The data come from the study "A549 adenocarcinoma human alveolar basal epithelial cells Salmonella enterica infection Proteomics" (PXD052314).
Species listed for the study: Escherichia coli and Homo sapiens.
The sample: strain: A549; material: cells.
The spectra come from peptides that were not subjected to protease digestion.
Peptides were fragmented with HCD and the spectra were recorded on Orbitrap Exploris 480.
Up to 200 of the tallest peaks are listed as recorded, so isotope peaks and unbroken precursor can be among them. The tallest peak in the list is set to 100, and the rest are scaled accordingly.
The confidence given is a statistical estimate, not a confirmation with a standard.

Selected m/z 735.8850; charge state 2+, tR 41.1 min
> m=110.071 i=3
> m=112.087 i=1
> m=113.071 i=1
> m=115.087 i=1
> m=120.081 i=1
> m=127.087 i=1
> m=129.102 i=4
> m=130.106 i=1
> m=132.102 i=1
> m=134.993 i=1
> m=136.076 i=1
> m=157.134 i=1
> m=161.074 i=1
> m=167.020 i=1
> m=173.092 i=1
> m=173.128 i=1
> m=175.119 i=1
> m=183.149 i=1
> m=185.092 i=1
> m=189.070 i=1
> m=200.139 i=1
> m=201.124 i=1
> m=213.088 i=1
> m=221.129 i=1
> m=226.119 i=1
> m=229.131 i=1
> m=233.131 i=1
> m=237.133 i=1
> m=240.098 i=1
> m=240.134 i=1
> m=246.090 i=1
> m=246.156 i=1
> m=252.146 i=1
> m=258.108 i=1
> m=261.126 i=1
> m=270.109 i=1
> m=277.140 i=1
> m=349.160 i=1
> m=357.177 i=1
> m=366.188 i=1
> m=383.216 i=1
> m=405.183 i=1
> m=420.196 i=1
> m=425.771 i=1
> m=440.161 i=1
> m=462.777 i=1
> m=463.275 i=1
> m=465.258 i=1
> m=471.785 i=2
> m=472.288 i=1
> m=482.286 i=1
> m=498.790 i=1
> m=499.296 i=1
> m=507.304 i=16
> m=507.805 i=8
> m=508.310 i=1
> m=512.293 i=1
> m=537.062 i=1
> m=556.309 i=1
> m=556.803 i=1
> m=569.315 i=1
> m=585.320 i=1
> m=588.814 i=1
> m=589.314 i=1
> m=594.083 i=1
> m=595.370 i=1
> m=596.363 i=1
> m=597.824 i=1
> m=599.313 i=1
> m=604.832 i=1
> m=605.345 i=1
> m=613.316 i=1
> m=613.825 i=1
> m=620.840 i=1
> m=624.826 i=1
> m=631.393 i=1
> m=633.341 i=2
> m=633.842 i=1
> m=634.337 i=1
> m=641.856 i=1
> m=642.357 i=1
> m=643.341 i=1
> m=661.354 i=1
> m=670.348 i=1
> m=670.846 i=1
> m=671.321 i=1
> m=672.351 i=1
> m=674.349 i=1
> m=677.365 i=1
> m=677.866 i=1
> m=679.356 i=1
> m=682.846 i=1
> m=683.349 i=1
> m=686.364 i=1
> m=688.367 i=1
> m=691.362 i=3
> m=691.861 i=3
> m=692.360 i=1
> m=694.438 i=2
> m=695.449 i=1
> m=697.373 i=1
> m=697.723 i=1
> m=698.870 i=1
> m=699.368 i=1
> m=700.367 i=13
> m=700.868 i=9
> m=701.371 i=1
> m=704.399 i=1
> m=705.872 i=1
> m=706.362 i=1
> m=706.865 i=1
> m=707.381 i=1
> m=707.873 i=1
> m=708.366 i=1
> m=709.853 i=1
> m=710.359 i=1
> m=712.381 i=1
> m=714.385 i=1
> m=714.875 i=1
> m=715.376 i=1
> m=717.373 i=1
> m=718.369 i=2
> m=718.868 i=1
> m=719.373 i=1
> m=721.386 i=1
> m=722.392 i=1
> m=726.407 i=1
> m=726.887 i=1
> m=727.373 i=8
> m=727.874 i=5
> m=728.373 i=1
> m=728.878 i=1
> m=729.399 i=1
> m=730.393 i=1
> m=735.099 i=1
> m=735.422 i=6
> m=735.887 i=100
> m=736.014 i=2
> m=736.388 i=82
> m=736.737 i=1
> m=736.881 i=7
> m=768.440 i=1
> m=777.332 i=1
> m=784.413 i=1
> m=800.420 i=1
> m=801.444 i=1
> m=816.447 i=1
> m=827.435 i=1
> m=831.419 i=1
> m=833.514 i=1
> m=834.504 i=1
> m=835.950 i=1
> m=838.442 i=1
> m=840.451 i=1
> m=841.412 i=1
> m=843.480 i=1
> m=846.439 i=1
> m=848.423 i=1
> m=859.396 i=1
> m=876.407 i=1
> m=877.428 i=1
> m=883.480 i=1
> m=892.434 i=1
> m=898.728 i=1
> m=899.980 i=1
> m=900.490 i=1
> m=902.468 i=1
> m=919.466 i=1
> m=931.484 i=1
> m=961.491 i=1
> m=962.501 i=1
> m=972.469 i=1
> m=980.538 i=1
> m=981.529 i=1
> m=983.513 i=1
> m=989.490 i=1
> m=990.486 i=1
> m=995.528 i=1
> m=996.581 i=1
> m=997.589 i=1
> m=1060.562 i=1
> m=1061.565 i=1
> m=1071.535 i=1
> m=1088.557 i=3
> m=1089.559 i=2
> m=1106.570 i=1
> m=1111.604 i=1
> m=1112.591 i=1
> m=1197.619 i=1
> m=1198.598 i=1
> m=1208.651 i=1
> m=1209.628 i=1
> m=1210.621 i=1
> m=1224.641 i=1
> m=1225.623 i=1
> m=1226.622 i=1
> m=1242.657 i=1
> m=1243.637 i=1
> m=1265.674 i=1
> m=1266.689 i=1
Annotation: 735.89 = precursor++, 736.39 = precursor++ M+1, 507.30 = y8++, 727.37 = precursor-NH3++, 507.81 = y8++ M+1, 727.87 = precursor-NH3++ M+1, 110.07 = imm H, 691.36 = b12++, 691.86 = b12++ M+1, 1088.56 = b10, 633.34 = y11-NH3++, 694.44 = y6, 1089.56 = b10 M+1, 136.08 = imm Y, 726.89 = precursor-H2O++, 1225.62 = b11, 633.84 = y11-NH3++ M+1, 383.22 = y3, 595.37 = y5, 366.19 = y3-NH3, 682.85 = b12-NH3++, 613.32 = b11++, 482.29 = y4, 989.49 = b9, 246.16 = y2, 604.83 = y10-NH3++, 996.58 = y8-NH3, 1265.67 = y11-NH3, 728.37 = precursor-NH3++ M+2, 498.79 = y8-NH3++, 1226.62 = b11 M+1, 641.86 = y11++, 833.51 = y7-NH3, 1060.56 = a10, 161.07 = a2, 692.36 = b12++ M+2, 683.35 = b12-NH3++ M+1, 270.11 = internal GPD, 777.33 = b7, 1111.60 = y9-NH3, 707.38 = y12++, 642.36 = y11++ M+1, 1208.65 = y10-NH3, 990.49 = b9 M+1, 1061.57 = a10 M+1, 997.59 = y8-NH3 M+1, 112.09 = imm R-NH3, 699.37 = y12-NH3++ M+1, 961.49 = a9, 229.13 = y2-NH3, 499.30 = y8-NH3++ M+1, 508.31 = y8++ M+2, 189.07 = b2, 556.31 = y9-NH3++, 698.87 = y12-NH3++, 876.41 = b8, 425.77 = y7++, 440.16 = b5-H2O, 1197.62 = a11, 962.50 = a9 M+1, 465.26 = y4-NH3, 728.88 = precursor-NH3++ M+3, 237.13 = internal VH, 246.09 = b3, 972.47 = b9-NH3, 1071.54 = b10-NH3, 213.09 = internal PD, 185.09 = internal PD-CO
Assignment: GMGPDYRVLVHRA
Confidence in the match: very strong, 99%
Modified residues: none | Matched intensity: 75% | Cleavages seen: 11 of 12 | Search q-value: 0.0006 | Observed mass: 1469.755 Da | Order not fixed by the main ion series: P4-D5